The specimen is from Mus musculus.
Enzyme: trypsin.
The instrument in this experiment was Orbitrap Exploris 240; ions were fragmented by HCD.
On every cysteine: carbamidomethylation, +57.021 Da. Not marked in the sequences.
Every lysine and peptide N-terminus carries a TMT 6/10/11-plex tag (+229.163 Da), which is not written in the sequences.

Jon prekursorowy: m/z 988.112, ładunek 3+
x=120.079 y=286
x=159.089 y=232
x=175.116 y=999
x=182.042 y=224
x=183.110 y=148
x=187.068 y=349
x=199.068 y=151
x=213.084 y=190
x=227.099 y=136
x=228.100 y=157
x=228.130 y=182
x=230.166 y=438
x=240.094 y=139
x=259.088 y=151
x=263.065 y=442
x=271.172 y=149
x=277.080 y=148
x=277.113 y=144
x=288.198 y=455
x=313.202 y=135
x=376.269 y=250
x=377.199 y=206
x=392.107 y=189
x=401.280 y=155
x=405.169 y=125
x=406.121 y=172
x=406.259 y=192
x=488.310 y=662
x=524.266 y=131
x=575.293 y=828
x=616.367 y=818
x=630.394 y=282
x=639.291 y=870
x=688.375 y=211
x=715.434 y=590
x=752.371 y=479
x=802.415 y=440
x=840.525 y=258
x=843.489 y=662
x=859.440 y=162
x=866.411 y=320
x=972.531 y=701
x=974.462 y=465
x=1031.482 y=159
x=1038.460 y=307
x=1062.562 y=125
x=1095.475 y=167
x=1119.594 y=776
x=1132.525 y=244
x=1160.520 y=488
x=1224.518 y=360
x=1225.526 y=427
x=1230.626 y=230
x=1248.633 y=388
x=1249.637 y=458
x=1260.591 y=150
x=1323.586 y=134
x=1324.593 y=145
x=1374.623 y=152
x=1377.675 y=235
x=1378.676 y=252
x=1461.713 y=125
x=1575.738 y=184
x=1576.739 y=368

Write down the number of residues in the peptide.
It contains 23 residues.

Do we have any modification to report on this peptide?
Yes, oxidation on M1 and oxidation on M12.

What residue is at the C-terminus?
R, arginine.

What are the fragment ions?
120.079 (imm. F) | 175.116 (y1) | 187.068 (int GE) | 228.130 (int LN) | 230.166 (cleaved tag) | 259.088 (int EE) | 263.065 (int DM[Oxidation]) | 271.172 (y2-NH3) | 277.080 (int M[Oxidation]E) | 277.113 (int EF) | 288.198 (y2) | 377.199 (b1) | 392.107 (int DM[Oxidation]E) | 401.280 (y3) | 405.169 (int FEQ) | 406.121 (int M[Oxidation]EE) | 488.310 (y4) | 524.266 (b2) | 575.293 (b3-CH4SO) | 616.367 (y5) | 639.291 (b3) | 688.375 (b4-CH4SO) | 715.434 (y6) | 752.371 (b4) | 802.415 (b5-CH4SO) | 843.489 (y7) | 859.440 (b6-CH4SO) | 866.411 (b5) | 972.531 (y8) | 974.462 (b7-CH4SO) | 1031.482 (b8-CH4SO) | 1038.460 (b7) | 1095.475 (b8) | 1119.594 (y9) | 1160.520 (b9-CH4SO) | 1224.518 (b9) | 1225.526 (b9 13C) | 1230.626 (y10-H2O) | 1248.633 (y10) | 1249.637 (y10 13C) | 1323.586 (b10) | 1324.593 (b10 13C) | 1374.623 (b11-CH4SO) | 1377.675 (y11) | 1378.676 (y11 13C) | 1575.738 (y13-CH4SO)

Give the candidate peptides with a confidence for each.
M[Oxidation]FDLNGDGEVDM[Oxidation]EEFEQVQSIIR (0.99)